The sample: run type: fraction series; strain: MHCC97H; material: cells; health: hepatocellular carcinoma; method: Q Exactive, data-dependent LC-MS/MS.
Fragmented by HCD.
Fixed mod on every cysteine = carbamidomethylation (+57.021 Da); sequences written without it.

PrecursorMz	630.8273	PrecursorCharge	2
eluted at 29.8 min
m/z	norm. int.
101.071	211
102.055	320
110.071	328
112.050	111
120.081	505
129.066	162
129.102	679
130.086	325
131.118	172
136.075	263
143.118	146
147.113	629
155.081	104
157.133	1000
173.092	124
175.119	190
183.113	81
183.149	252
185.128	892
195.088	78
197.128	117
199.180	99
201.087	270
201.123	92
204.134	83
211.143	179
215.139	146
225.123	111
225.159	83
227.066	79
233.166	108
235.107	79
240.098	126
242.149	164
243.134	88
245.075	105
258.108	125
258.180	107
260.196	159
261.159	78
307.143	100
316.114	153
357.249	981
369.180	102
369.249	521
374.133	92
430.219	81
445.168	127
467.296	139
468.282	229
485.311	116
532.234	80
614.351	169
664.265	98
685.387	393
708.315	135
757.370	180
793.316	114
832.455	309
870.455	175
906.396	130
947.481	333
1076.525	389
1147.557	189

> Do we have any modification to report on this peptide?
None to report.

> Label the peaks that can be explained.
a2	157.133
y3	357.249
b2	185.128
y1-H2O	129.102
y1	147.113
immonium F	120.081
y6	685.387
y9	1076.525
y8	947.481
y1-NH3	130.086
immonium E	102.055
y7	832.455
int AE	201.087
int PI-CO	183.149
y4-NH3	468.282
immonium Q	101.071
y10	1147.557
int PI	211.143
y5	614.351
y2	260.196
int AED	316.114
y4-H2O	467.296
int EQ-H2O	240.098
int EQ	258.108
int AE-CO	173.092
y4	485.311
int ED	245.075
int ED-H2O	227.066

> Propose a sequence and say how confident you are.
LAEDFAEQPIK
Confidence in the match: 0.99

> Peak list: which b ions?
b2.

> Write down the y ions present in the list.
y1, y2, y3, y4, y5, y6, y7, y8, y9 and y10.

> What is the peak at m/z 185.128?
It is b2 at m/z 185.128: the first 2 residues (LA), charge 1+.

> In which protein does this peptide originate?
Hypoxia up-regulated protein 1 (HYOU1, Q9Y4L1), residues 160 to 170.